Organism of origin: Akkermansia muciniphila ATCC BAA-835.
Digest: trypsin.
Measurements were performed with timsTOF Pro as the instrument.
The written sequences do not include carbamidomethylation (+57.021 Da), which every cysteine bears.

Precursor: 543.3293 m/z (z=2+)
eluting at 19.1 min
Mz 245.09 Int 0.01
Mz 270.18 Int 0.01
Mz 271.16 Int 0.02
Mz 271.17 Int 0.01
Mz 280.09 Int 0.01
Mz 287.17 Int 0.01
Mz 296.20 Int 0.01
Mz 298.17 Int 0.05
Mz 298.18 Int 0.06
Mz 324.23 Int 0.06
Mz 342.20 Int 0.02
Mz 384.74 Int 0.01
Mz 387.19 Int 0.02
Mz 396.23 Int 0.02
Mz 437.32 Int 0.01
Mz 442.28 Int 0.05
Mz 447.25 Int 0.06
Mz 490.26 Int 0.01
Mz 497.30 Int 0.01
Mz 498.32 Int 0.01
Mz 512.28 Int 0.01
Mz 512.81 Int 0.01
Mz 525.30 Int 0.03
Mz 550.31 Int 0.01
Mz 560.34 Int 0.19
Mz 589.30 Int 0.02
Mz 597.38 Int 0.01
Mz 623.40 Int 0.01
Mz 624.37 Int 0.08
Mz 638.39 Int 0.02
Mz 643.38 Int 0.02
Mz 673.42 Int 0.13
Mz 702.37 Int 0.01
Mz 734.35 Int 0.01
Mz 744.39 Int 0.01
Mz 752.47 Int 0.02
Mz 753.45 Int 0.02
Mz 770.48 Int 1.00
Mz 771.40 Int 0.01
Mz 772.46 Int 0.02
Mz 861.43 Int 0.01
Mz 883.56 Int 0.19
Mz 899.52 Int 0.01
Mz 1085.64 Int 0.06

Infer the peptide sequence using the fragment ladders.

The precursor's neutral mass is 1084.644 Da, given m/z 543.3293 and charge 2+.

y series read C-terminus first; origin at water plus a proton (19.018):
y? 447.25: +428.23 = a gap of unknown composition
y? 560.34: +113.09 = L/I
y? 673.42: +113.08 = L/I
y? 770.48: +97.06 = P
y? 883.56: +113.08 = L/I
The last y ion falls 202.09 short of MH+, which corresponds to tentatively A + M, or T + T, order unknown

These singly charged ions give only part of the sequence: (202.09 Da)LPLL(428.23 Da). Each L may be isoleucine.

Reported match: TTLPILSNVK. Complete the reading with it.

Gap 202.09 -> TT (202.095)
Gap 428.23 -> SNVK (428.238)
Whole peptide: calculated 1084.649 Da, measured 1084.644.

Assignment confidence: near certain, 99%
Ions assigned: 447.25 [y4], 560.34 [y5 +L], 673.42 [y6 +I], 770.48 [y7 +P], 883.56 [y8 +L], 442.28 [y8^2], 752.47 [y7-H2O], 753.45 [y7-NH3], 298.17 [b3-H2O], 324.23 [internal-LPI], 525.30 [internal-PILSN], 624.37 [internal-PILSNV]